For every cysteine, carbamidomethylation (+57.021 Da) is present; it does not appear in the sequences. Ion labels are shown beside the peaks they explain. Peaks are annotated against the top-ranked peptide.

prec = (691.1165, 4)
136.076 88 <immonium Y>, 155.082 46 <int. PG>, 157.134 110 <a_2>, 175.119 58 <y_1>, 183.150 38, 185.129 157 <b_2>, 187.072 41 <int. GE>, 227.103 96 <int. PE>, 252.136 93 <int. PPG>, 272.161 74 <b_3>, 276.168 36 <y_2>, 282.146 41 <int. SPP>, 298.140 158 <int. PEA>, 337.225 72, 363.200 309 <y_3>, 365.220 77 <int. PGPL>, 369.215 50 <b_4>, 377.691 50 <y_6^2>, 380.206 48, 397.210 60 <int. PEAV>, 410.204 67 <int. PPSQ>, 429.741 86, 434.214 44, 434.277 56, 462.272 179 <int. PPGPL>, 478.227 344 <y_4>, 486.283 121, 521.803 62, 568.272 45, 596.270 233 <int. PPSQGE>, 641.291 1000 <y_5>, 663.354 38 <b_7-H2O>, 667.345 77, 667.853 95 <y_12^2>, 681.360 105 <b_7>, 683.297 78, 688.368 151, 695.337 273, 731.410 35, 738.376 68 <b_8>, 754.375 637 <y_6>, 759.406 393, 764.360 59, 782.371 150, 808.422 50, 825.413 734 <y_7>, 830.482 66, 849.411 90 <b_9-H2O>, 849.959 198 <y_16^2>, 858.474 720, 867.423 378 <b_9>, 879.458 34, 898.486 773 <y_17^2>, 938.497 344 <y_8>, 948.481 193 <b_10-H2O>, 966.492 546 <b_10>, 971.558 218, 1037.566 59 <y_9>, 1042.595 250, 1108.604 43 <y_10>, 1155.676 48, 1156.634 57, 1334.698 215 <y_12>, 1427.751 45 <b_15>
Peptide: LASPPSQGEVPPGPLPEAVLALYN[+0.9840]STR
Chance of being right: 99%
Modified residues: deamidation on N24
Elemental formula: C124H197N31O40
Precursor mass error: +1.3 ppm
Share of listed intensity explained: 71%
Backbone bonds with an ion: 19 of 26
Order not shown by the fragments: L1-A2, P5-Q7, P12-L15, P16-E17

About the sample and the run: This sample is of Homo sapiens origin. The digestion used trypsin. These are HCD spectra.